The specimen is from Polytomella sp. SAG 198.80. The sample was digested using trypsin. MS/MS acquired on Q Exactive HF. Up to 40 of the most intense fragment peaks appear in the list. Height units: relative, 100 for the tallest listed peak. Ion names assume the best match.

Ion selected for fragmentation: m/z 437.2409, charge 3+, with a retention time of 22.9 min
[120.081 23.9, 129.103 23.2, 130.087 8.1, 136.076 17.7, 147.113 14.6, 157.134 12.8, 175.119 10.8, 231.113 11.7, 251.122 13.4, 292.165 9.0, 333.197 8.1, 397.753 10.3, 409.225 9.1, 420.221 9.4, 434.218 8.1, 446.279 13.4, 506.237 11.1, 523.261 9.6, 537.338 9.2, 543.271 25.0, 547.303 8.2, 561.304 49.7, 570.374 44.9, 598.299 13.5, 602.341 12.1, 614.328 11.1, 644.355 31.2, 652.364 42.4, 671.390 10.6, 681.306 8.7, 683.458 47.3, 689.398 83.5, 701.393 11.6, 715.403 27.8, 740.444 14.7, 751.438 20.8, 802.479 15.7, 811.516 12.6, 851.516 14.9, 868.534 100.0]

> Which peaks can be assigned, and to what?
[(120.081, "imm. F"), (129.103, "y1-H2O"), (130.087, "y1-NH3"), (136.076, "imm. Y"), (147.113, "y1"), (251.122, "a2"), (397.753, "y7-NH3++"), (570.374, "y5"), (683.458, "y6"), (811.516, "y7"), (851.516, "y8-NH3"), (868.534, "y8")]

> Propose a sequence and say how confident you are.
MFYGQIIRPGK (99%)

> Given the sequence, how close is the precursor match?
By calculation the m/z is 437.2410, which means an error of -0.3 ppm.

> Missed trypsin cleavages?
None.

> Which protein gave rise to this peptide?
Nucleoplasmin-like domain-containing protein (PPAR00522_LOCUS6396, A0A7S0UVZ9, Polytomella parva), residues 1 to 11.

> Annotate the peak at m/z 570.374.
Peak m/z 570.374 -> y5: the last 5 residues (IRPGK), charge 1+.